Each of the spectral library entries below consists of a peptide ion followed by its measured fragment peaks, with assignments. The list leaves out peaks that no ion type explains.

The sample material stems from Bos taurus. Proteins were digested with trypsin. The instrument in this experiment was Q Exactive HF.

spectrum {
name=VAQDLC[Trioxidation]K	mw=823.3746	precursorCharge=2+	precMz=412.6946
ProductMz | Int. | ion
72.081 | 1.000 | imm(V)
84.045 | 0.038 | imm(Q-NH3)
84.081 | 0.080 | imm(K-NH3)
86.097 | 0.088 | imm(L/I)
88.040 | 0.049 | imm(D)
101.071 | 0.137 | imm(Q)
129.102 | 0.081 | y1-H2O
130.086 | 0.075 | y1-NH3
143.118 | 0.346 | a2
147.113 | 0.255 | y1
171.113 | 0.212 | b2
200.103 | 0.036 | int AQ
244.092 | 0.045 | int QD
280.095 | 0.027 | y2-H2O
298.106 | 0.393 | y2
299.171 | 0.040 | b3
315.130 | 0.057 | int AQD
357.176 | 0.014 | int QDL
428.213 | 0.026 | int AQDL
526.217 | 0.104 | y4
636.263 | 0.037 | y5-H2O
637.250 | 0.047 | y5-NH3
725.311 | 0.042 | y6
}
Confidence in the match: very likely

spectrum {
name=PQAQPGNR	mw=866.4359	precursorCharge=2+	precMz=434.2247
ProductMz | Int. | ion
70.066 | 1.000 | imm(P)
101.071 | 0.075 | imm(Q)
175.119 | 0.168 | y1
198.123 | 0.153 | a2
226.119 | 0.392 | b2
297.157 | 0.163 | b3
425.214 | 0.093 | b4
425.709 | 0.146 | prec-NH3++
426.211 | 0.221 | y4-NH3
443.233 | 0.349 | y4
571.297 | 0.083 | y5
642.331 | 0.412 | y6
770.398 | 0.143 | y7
}
Confidence in the match: near certain

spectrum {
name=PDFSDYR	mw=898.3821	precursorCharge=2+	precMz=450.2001
ProductMz | Int. | ion
70.066 | 1.000 | imm(P)
120.081 | 0.043 | imm(F)
136.076 | 0.018 | imm(Y)
158.093 | 0.015 | y1-NH3
175.119 | 0.051 | y1
185.092 | 0.177 | a2
213.087 | 0.250 | b2
235.108 | 0.017 | int FS
263.103 | 0.012 | int DF
321.155 | 0.031 | y2-NH3
338.182 | 0.474 | y2
350.135 | 0.014 | int DFS
360.157 | 0.017 | b3
453.212 | 0.019 | y3
540.239 | 0.051 | y4
562.218 | 0.019 | b5
687.310 | 0.135 | y5
802.335 | 0.116 | y6
}
Confidence in the match: near certain

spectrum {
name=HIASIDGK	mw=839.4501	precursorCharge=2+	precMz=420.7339
ProductMz | Int. | ion
60.045 | 0.037 | imm(S)
84.081 | 0.347 | imm(K-NH3)
86.097 | 0.252 | imm(L/I)
88.040 | 0.050 | imm(D)
101.107 | 0.051 | imm(K)
110.072 | 0.905 | imm(H)
129.102 | 0.481 | y1-H2O
130.086 | 0.147 | y1-NH3
147.113 | 0.253 | y1
173.128 | 0.052 | int SI-CO
186.124 | 0.153 | y2-H2O
187.107 | 0.070 | y2-NH3
201.123 | 0.056 | int SI
204.134 | 0.716 | y2
223.155 | 1.000 | a2
251.150 | 0.614 | b2
304.178 | 0.109 | b3-H2O
319.160 | 0.147 | y3
322.187 | 0.066 | b3
387.188 | 0.035 | int ASID
391.205 | 0.034 | b4-H2O
409.220 | 0.044 | b4
411.728 | 0.053 | prec-H2O++
504.293 | 0.050 | b5-H2O
519.276 | 0.067 | y5
572.300 | 0.042 | y6-H2O
590.314 | 0.359 | y6
637.328 | 0.117 | b6
703.400 | 0.114 | y7
}
Confidence in the match: near certain

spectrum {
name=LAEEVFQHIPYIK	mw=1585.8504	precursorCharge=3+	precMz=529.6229
ProductMz | Int. | ion
110.072 | 0.235 | imm(H)
120.081 | 0.642 | imm(F)
129.102 | 0.497 | y1-H2O
130.086 | 0.257 | y1-NH3
136.076 | 0.602 | imm(Y)
147.112 | 0.679 | y1
157.133 | 0.819 | a2
173.091 | 0.155 | int AE-CO
185.128 | 0.546 | b2
201.088 | 0.199 | int AE
259.092 | 0.150 | int EE
260.197 | 0.343 | y2
314.171 | 0.103 | b3
330.129 | 0.136 | int AEE
358.160 | 0.152 | int EEV
520.312 | 1.000 | y4
523.298 | 0.184 | y8++
526.275 | 0.210 | int FQHI
572.829 | 0.162 | y9++
633.393 | 0.199 | y5
737.388 | 0.240 | y12++
770.459 | 0.249 | y6
898.502 | 0.129 | y7
954.464 | 0.209 | b8
1045.583 | 0.233 | y8
}
Confidence in the match: near certain